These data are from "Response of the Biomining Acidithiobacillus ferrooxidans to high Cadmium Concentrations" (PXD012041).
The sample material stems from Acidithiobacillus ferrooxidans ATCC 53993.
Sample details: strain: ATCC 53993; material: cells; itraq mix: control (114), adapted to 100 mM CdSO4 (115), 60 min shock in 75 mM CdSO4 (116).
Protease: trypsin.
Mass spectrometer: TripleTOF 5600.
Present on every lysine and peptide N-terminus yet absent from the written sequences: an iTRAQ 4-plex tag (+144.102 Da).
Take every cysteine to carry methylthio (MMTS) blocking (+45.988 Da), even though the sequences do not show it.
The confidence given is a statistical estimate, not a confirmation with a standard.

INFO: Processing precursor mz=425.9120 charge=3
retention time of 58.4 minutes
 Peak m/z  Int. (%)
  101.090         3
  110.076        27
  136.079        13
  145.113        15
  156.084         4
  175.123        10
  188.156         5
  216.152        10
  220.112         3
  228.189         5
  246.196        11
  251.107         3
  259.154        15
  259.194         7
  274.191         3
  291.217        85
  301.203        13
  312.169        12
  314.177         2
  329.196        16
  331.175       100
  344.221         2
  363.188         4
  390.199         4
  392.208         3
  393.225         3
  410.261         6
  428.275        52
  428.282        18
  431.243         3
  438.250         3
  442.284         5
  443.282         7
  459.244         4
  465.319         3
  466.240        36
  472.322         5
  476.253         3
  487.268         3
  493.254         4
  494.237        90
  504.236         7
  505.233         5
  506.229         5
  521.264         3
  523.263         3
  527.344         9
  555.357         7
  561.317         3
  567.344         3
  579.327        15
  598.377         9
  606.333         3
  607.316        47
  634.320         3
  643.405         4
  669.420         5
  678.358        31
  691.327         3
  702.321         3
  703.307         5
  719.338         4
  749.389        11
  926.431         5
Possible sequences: {"ADYLAAVHK": "99%"}
Chemical formula: C53[13C]6H94N14[15N]2O15
Mass error: -6.6 ppm
Explained intensity: 63%
Bond coverage: 7 of 8
Taxon: Acidithiobacillus ferrooxidans
Fragment ions:
b2 331.175
b3 494.237
y1 291.217
y2 428.275
b4 607.316
a3 466.240
b5 678.358
a4 579.327
Y immonium 136.079
b6 749.389
y3 527.344
y4 598.377
y2-H2O 410.261
y5 669.420
y1-NH3 274.191